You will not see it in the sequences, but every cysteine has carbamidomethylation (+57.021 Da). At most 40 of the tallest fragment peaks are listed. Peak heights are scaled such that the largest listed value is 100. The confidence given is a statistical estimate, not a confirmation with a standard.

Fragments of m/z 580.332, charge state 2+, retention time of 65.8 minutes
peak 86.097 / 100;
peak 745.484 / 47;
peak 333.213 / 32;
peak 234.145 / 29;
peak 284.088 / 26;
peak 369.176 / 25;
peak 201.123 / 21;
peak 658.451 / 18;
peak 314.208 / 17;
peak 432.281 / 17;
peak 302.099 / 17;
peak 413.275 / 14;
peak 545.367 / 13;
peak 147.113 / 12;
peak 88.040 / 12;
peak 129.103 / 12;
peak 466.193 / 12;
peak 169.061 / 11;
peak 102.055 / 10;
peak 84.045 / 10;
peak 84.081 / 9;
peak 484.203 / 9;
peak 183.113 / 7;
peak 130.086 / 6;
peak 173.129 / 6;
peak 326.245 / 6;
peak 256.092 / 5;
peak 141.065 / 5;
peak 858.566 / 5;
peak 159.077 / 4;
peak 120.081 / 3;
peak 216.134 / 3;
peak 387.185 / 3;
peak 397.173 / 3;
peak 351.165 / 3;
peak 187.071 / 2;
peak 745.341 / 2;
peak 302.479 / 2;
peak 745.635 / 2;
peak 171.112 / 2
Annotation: 84.045 = imm. E-H2O, 84.081 = imm. K-NH3, 86.097 = imm. L/I, 88.040 = imm. D, 102.055 = a1, 129.103 = y1-H2O, 130.086 = y1-NH3, 147.113 = y1, 159.077 = a2, 169.061 = b2-H2O, 173.129 = int IS-CO, 183.113 = int IS-H2O, 187.071 = b2, 201.123 = int IS, 216.134 = y2-H2O, 234.145 = y2, 284.088 = b3-H2O, 302.099 = b3, 314.208 = int ISL, 326.245 = int LLV, 333.213 = y3, 397.173 = b4-H2O, 413.275 = int SLLV, 432.281 = y4, 484.203 = b5-H2O, 545.367 = y5, 658.451 = y6, 745.484 = y7, 858.566 = y8
Candidate: EGDISLLVVSK [0.99]
Molecular formula: C51H90N12O18
Theoretical neutral mass: 1158.6496 Da
Cleavages seen: 9 of 10
Measured neutral mass: 1158.649 Da

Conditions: The sample was sourced from Microbacterium sp. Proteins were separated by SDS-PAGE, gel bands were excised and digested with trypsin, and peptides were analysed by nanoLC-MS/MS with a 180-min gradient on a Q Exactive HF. Experimental condition: strain: HG3. Digestion: trypsin. Instrument | Q Exactive HF.